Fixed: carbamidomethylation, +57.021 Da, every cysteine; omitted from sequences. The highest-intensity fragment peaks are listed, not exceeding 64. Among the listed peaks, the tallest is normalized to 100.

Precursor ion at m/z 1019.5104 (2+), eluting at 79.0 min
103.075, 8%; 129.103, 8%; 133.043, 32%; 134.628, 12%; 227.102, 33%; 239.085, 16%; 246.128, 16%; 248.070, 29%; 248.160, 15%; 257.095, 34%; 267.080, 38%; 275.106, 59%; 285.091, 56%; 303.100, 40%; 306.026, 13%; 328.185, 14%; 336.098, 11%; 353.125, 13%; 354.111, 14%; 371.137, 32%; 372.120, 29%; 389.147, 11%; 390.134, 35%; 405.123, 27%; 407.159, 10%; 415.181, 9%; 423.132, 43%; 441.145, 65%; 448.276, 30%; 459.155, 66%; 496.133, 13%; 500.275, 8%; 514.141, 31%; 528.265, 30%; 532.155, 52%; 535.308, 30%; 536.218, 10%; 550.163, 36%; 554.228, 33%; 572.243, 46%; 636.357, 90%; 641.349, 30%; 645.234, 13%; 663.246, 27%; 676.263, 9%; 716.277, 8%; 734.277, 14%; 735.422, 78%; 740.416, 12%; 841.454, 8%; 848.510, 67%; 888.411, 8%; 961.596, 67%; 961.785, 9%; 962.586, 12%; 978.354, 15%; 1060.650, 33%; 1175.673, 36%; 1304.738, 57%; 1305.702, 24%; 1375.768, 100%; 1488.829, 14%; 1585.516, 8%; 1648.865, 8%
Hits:
- [Delta:H(2)C(2)]-EM[Oxidation]SCIAEDVIIVTSSLTK (90%)
Mods: an acetaldehyde adduct on the N-terminus and oxidation on M2
Theoretical neutral mass: 2037.0010 Da
Error: +2.6 ppm
Matched intensity: 59%
From protein: Coatomer subunit gamma-1 (COPG1, Q9Y678)
Protein positions: 94-111
Residues whose order the peaks leave open: E1-M2, S15-L16, T17-K18
Assignments: 129.10 -> y_1-H2O, 133.04 -> immonium C(cam), 248.07 -> int SC, 248.16 -> y_2, 275.11 -> a_2, 285.09 -> b_2-H2O, 303.10 -> b_2, 328.19 -> int DVI, 372.12 -> b_3-H2O, 390.13 -> b_3, 415.18 -> int AEDV, 448.28 -> y_4, 532.16 -> b_4-H2O, 535.31 -> y_5, 550.16 -> b_4, 636.36 -> y_6, 645.23 -> b_5-H2O, 663.25 -> b_5, 716.28 -> b_6-H2O, 734.28 -> b_6, 735.42 -> y_7, 848.51 -> y_8, 961.60 -> y_9, 978.35 -> b_8, 1060.65 -> y_10, 1175.67 -> y_11, 1304.74 -> y_12, 1375.77 -> y_13, 1488.83 -> y_14, 1648.87 -> y_15

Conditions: The analysed material came from Homo sapiens. The sample: run type: fraction series; material: kidney cortex biopsy, pooled; fraction: gel slice 08. enzyme=trypsin. The mass spectrometer used for acquisition was Q Exactive HF.